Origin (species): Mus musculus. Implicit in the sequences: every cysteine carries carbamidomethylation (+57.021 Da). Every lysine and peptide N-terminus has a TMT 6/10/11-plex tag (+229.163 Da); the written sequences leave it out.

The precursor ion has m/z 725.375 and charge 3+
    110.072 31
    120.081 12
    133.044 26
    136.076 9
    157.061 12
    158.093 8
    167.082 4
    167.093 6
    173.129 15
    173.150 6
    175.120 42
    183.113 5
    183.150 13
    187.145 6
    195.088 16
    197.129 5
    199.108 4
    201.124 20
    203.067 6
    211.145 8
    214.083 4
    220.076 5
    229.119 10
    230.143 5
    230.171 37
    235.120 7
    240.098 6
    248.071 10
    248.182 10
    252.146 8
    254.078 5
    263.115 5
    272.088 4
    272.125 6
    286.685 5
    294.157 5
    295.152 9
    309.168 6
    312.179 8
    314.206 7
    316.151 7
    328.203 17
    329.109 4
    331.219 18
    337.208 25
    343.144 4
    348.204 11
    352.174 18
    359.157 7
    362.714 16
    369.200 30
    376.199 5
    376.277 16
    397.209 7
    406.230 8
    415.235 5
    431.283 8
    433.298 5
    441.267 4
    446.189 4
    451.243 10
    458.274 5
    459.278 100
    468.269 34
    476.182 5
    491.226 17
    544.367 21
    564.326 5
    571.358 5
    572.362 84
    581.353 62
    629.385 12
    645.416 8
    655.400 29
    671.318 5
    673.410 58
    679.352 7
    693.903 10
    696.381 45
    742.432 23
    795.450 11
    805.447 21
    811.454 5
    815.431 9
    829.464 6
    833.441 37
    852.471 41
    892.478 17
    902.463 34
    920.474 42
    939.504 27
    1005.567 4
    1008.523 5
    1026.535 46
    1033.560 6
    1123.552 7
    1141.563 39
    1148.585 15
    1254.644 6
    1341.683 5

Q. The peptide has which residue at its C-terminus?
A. R, that is, arginine.

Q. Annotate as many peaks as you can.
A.
175.120,y1 +R
312.179,y2 +H
369.200,y3 +G
468.269,y4 +V
581.353,y5 +I
696.381,y6 +D
795.450,y7 +V
852.471,y8 +G
939.504,y9 +S
1026.535,y10 +S
1141.563,y11 +N[Deamidated]
1254.644,y12 +L
1341.683,y13 +S
331.219,b1 +T
459.278,b2 +Q
572.362,b3 +L
673.410,b4 +T
833.441,b5 +C
920.474,b6 +S
1033.560,b7 +L
1148.585,b8 +N[Deamidated]
158.093,y1-NH3
295.152,y2-NH3
352.174,y3-NH3
451.243,y4-NH3
564.326,y5-NH3
679.352,y6-NH3
1008.523,y10-H2O
1123.552,y11-H2O
441.267,b2-H2O
655.400,b4-H2O
815.431,b5-H2O
902.463,b6-H2O
431.283,a2
544.367,a3
645.416,a4
805.447,a5
892.478,a6
1005.567,a7
167.093,internal GH-CO
173.129,internal SL-CO
183.113,internal SL-H2O
195.088,internal GH
201.124,internal SL
203.067,internal N[Deamidated]S
220.076,internal CS-CO
229.119,internal LN[Deamidated]
248.071,internal CS
272.125,internal GVD
294.157,internal VGH
316.151,internal SLN[Deamidated]
359.157,internal SGVD
476.182,internal CSLN[Deamidated]
110.072,immonium H
133.044,immonium C(cam)
230.171,whole tag

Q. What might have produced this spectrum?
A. TQLTCSLN[Deamidated]SSGVDIVGHR 0.99

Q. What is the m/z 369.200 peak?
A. mz=369.200; ion=y3; description=the last 3 residues (GHR), charge 1+

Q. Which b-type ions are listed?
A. b1, b2, b3, b4, b5, b6, b7 and b8.